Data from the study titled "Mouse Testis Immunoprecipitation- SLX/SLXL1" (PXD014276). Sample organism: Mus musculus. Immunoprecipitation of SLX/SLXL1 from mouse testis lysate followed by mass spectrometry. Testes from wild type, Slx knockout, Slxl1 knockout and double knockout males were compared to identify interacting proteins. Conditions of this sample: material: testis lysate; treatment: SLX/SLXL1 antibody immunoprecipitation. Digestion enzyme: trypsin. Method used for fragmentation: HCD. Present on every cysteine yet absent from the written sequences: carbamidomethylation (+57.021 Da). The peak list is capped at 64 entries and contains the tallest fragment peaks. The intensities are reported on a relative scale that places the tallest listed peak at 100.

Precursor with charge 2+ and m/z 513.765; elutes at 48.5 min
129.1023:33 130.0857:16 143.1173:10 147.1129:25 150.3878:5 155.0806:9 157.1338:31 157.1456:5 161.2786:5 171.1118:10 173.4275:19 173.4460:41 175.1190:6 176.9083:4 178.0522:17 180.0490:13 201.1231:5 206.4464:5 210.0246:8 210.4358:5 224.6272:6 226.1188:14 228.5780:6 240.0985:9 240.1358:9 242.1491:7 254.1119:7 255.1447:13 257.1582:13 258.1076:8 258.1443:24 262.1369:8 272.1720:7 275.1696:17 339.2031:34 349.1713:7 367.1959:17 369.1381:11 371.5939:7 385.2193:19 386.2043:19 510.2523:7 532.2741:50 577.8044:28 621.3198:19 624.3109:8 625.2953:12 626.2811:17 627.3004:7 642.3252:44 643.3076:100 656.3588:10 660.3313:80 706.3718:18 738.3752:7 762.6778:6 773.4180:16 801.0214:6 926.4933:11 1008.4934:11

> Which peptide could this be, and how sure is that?
[Gln->pyro-Glu]-QAAIQEQQK (very high)

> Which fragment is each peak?
y1-H2O (129.1023), y1-NH3 (130.0857), y1 (147.1129), a2 (155.0806), a3 (226.1188), int. QE-H2O (240.0985), int. IQ (242.1491), b3 (254.1119), int. QE (258.1076), y2-NH3 (258.1443), y2 (275.1696), a4 (339.2031), b4 (367.1959), y3-H2O (385.2193), y3-NH3 (386.2043), y4 (532.2741), b6 (624.3109), y5-H2O (642.3252), y5-NH3 (643.3076), y5 (660.3313), y6 (773.4180)

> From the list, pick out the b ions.
b3, b4 and b6.